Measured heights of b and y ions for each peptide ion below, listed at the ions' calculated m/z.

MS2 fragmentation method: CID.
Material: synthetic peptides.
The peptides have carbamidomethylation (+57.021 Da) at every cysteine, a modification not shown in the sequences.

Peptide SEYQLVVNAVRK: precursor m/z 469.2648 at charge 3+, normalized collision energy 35
147.113 <1> = y1
152.111 <1> = y2++
201.645 <1> = y3++
217.082 <100> = b2
237.163 <1> = y4++
294.185 <4> = y5++
303.214 <1> = y2
343.719 <11> = y6++
380.145 <9> = b3
393.253 <16> = y7++
402.282 <3> = y3
449.795 <39> = y8++
473.319 <1> = y4
508.204 <2> = b4
513.825 <57> = y9++
587.362 <8> = y5
621.288 <5> = b5
630.341 <2> = b11++
659.878 <18> = y11++
686.431 <5> = y6
720.356 <4> = b6
785.499 <2> = y7
819.425 <1> = b7
898.583 <2> = y8
933.468 <1> = b8
1004.505 <1> = b9
1026.642 <1> = y9

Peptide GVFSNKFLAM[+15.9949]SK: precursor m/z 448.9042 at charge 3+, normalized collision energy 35
147.113 <1> = y1
157.097 <5> = b2
226.612 <1> = y4++
234.145 <1> = y2
283.154 <2> = y5++
304.166 <1> = b3
317.171 <1> = b6++
356.689 <1> = y6++
381.180 <1> = y3
390.706 <6> = b7++
391.198 <6> = b4
420.736 <1> = y7++
452.217 <1> = y4
477.758 <2> = y8++
482.766 <1> = b9++
505.241 <1> = b5
521.273 <10> = y9++
556.284 <1> = b10++
565.301 <7> = y5
594.808 <100> = y10++
599.800 <1> = b11++
633.336 <1> = b6
644.342 <1> = y11++
712.370 <1> = y6
780.404 <2> = b7
893.488 <1> = b8

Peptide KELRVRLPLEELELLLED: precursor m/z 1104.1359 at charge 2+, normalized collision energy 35
371.229 <1> = b3
376.171 <1> = y3
489.255 <1> = y4
527.330 <3> = b4
553.364 <2> = b9++
602.340 <1> = y5
617.885 <4> = b10++
626.398 <1> = b5
682.406 <6> = b11++
731.382 <3> = y6
738.948 <5> = b12++
782.500 <5> = b6
791.440 <1> = y13++
803.470 <26> = b13++
844.466 <5> = y7
860.012 <9> = b14++
895.584 <5> = b7
916.554 <21> = b15++
919.025 <3> = y15++
973.096 <23> = b16++
973.509 <23> = y8
975.567 <75> = y16++
992.636 <2> = b8
1037.617 <100> = b17++
1040.088 <10> = y17++
1105.720 <1> = b9
1215.635 <1> = y10
1234.763 <6> = b10
1312.688 <1> = y11
1363.806 <3> = b11
1425.772 <1> = y12
1476.890 <1> = b12
1581.873 <2> = y13
1605.932 <1> = b13
1680.942 <3> = y14
1719.016 <1> = b14
1832.100 <1> = b15
1837.043 <1> = y15
1945.184 <1> = b16
1950.127 <1> = y16

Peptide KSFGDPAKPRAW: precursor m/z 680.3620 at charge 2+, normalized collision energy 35
205.097 <1> = y1
216.134 <1> = b2
276.134 <1> = y2
316.656 <1> = b6++
352.174 <1> = b7++
363.203 <1> = b3
364.714 <1> = y6++
413.240 <7> = y7++
416.222 <1> = b8++
420.224 <1> = b4
432.235 <1> = y3
470.754 <2> = y8++
499.264 <4> = y9++
529.288 <28> = y4
535.251 <55> = b5
542.799 <5> = b10++
572.799 <15> = y10++
578.317 <5> = b11++
616.315 <36> = y11++
632.304 <1> = b6
657.383 <6> = y5
703.341 <3> = b7
728.420 <2> = y6
825.473 <100> = y7
831.436 <11> = b8
928.489 <1> = b9
940.500 <3> = y8
997.521 <4> = y9
1084.590 <1> = b10
1144.590 <4> = y10
1155.627 <1> = b11
1231.622 <4> = y11

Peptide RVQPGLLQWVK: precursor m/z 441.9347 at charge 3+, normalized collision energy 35
147.113 <13> = y1
192.621 <3> = b3++
241.148 <15> = b4++
246.181 <9> = y2
256.177 <3> = b2
269.658 <49> = b5++
280.663 <6> = y4++
326.200 <91> = b6++
337.205 <62> = y5++
382.742 <85> = b7++
384.235 <50> = b3
393.747 <23> = y6++
422.258 <3> = y7++
432.261 <37> = y3
446.772 <4> = b8++
470.784 <41> = y8++
481.288 <1> = b4
538.310 <91> = b5
539.811 <49> = b9++
560.319 <100> = y4
584.348 <35> = y10++
589.346 <86> = b10++
651.394 <70> = b6
673.403 <100> = y5
764.478 <4> = b7
786.487 <23> = y6
843.509 <3> = y7
892.536 <1> = b8
940.561 <2> = y8
1078.616 <1> = b9

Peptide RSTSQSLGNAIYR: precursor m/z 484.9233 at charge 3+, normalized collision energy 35
173.098 <3> = b3++
175.119 <9> = y1
226.137 <4> = y3++
244.140 <4> = b2
261.655 <2> = y4++
280.643 <3> = b5++
318.677 <13> = y5++
324.159 <9> = b6++
338.182 <36> = y2
345.188 <4> = b3
347.188 <14> = y6++
380.701 <34> = b7++
403.730 <16> = y7++
409.212 <34> = b8++
432.220 <8> = b4
447.246 <15> = y8++
451.266 <67> = y3
466.233 <61> = b9++
501.752 <90> = b10++
511.275 <2> = y9++
522.303 <21> = y4
558.294 <33> = b11++
560.279 <16> = b5
605.315 <5> = y11++
636.346 <28> = y5
639.826 <16> = b12++
647.311 <22> = b6
693.368 <100> = y6
760.395 <13> = b7
806.452 <6> = y7
817.416 <7> = b8
893.484 <6> = y8
931.459 <1> = b9
1002.496 <2> = b10
1115.580 <1> = b11

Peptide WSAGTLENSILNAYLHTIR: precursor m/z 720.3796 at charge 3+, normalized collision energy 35
274.119 <5> = b2
288.203 <1> = y2
320.200 <1> = y5++
345.156 <1> = b3
389.251 <2> = y3
402.177 <1> = b4
437.251 <1> = y7++
494.272 <2> = y8++
503.225 <2> = b5
526.310 <4> = y4
550.814 <3> = y9++
607.356 <5> = y10++
616.309 <1> = b6
639.394 <4> = y5
650.872 <4> = y11++
707.894 <7> = y12++
745.352 <1> = b7
772.415 <26> = y13++
802.457 <4> = y6
828.957 <31> = y14++
859.394 <1> = b8
873.494 <2> = y7
879.481 <11> = y15++
907.992 <40> = y16++
936.468 <1> = b17++
943.510 <100> = y17++
946.427 <3> = b9
987.026 <31> = y18++
987.537 <31> = y8
1059.510 <1> = b10
1100.621 <2> = y9
1172.595 <1> = b11
1213.705 <1> = y10
1286.638 <1> = b12
1300.737 <1> = y11
1357.675 <1> = b13
1414.780 <1> = y12

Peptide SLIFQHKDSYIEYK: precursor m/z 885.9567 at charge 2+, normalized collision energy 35
310.176 <35> = y2
314.207 <12> = b3
439.219 <13> = y3
459.216 <1> = y7++
461.276 <6> = b4
485.261 <1> = b8++
523.264 <1> = y8++
528.777 <1> = b9++
552.303 <14> = y4
589.334 <5> = b5
591.793 <15> = y9++
610.309 <5> = b10++
655.822 <4> = y10++
666.851 <5> = b11++
715.366 <10> = y5
726.393 <29> = b6
729.357 <74> = y11++
731.372 <25> = b12++
785.899 <56> = y12++
802.398 <56> = y6
812.904 <44> = b13++
842.441 <14> = y13++
854.488 <46> = b7
917.425 <56> = y7
969.515 <38> = b8
1045.520 <59> = y8
1056.547 <7> = b9
1182.579 <100> = y9
1219.611 <17> = b10
1310.638 <16> = y10
1332.695 <47> = b11
1457.706 <18> = y11
1461.737 <72> = b12
1570.790 <2> = y12
1624.801 <6> = b13

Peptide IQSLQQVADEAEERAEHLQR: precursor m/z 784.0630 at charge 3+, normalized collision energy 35
242.150 <16> = b2
277.164 <1> = y4++
303.178 <1> = y2
329.182 <11> = b3
341.685 <1> = y5++
377.204 <1> = y6++
416.262 <4> = y3
442.266 <6> = b4
455.254 <7> = y7++
519.776 <7> = y8++
553.320 <11> = y4
570.325 <8> = b5
584.297 <7> = y9++
619.815 <11> = y10++
682.363 <5> = y5
684.337 <39> = y11++
741.850 <23> = y12++
753.400 <14> = y6
777.369 <28> = y13++
797.452 <4> = b7
799.394 <3> = b14++
826.903 <48> = y14++
834.913 <2> = b15++
868.489 <5> = b8
890.932 <87> = y15++
899.434 <4> = b16++
909.501 <2> = y7
954.962 <100> = y16++
967.964 <3> = b17++
983.516 <5> = b9
1024.506 <2> = b18++
1038.544 <6> = y8
1088.535 <6> = b19++
1112.558 <3> = b10
1167.587 <1> = y9
1183.595 <1> = b11
1238.624 <1> = y10
1312.638 <1> = b12
1367.666 <1> = y11
1441.681 <1> = b13
1797.861 <1> = b16

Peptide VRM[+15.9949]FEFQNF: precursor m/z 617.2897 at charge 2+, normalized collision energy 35
256.177 <3> = b2
275.644 <1> = b4++
280.129 <19> = y2
340.165 <1> = b5++
403.212 <2> = b3
408.188 <7> = y3
413.699 <1> = b6++
477.729 <7> = b7++
534.750 <100> = b8++
550.281 <7> = b4
555.256 <20> = y4
567.755 <2> = y8++
679.323 <35> = b5
684.299 <3> = y5
826.392 <21> = b6
831.367 <2> = y6
954.450 <51> = b7
978.403 <6> = y7
1068.493 <4> = b8
1134.504 <1> = y8

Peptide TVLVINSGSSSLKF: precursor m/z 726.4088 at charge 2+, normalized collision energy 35
294.181 <18> = y2
314.207 <31> = b3
363.195 <1> = y7++
407.265 <5> = y3
413.276 <43> = b4
494.297 <12> = y4
520.275 <4> = y10++
526.360 <27> = b5
581.329 <17> = y5
626.351 <46> = y12++
640.403 <11> = b6
643.869 <40> = b13++
668.361 <14> = y6
725.383 <1> = y7
727.435 <1> = b7
784.456 <4> = b8
812.415 <29> = y8
871.488 <10> = b9
926.458 <81> = y9
958.520 <10> = b10
1039.542 <100> = y10
1045.552 <8> = b11
1138.610 <40> = y11
1158.636 <43> = b12
1251.694 <36> = y12
1286.731 <6> = b13
1350.763 <1> = y13

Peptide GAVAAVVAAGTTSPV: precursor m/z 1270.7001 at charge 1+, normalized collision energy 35
370.208 <1> = b5
469.277 <7> = b6
568.345 <8> = b7
632.325 <3> = y7
639.382 <29> = b8
703.362 <8> = y8
710.420 <66> = b9
767.441 <57> = b10
802.430 <4> = y9
868.489 <100> = b11
901.499 <1> = y10
969.536 <15> = b12
972.536 <1> = y11
1043.573 <2> = y12
1056.568 <90> = b13
1142.642 <1> = y13
1153.621 <3> = b14

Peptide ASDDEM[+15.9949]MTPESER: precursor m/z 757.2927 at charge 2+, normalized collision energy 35
274.103 <1> = b3
304.162 <1> = y2
389.130 <2> = b4
391.194 <7> = y3
498.710 <1> = y8++
518.173 <2> = b5
520.236 <2> = y4
563.231 <1> = y9++
617.289 <100> = y5
620.745 <2> = y10++
665.208 <5> = b6
678.258 <4> = y11++
718.337 <36> = y6
796.249 <11> = b7
849.377 <15> = y7
897.296 <30> = b8
994.349 <1> = b9
996.412 <14> = y8
1123.392 <6> = b10
1125.455 <4> = y9
1210.424 <1> = b11
1240.482 <2> = y10
1339.466 <2> = b12
1355.509 <1> = y11

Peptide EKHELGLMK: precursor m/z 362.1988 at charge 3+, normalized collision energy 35
147.113 <31> = y1
196.122 <2> = y3++
198.106 <2> = b3++
224.633 <2> = y4++
258.145 <1> = b2
262.627 <2> = b4++
278.153 <31> = y2
281.175 <9> = y5++
319.169 <31> = b5++
345.696 <7> = y6++
347.680 <3> = b6++
391.237 <12> = y3
395.204 <32> = b3
404.222 <17> = b7++
414.226 <15> = y7++
448.259 <100> = y4
469.742 <45> = b8++
524.246 <2> = b4
561.343 <20> = y5
637.330 <1> = b5
690.385 <5> = y6
694.352 <1> = b6
807.436 <7> = b7
827.444 <1> = y7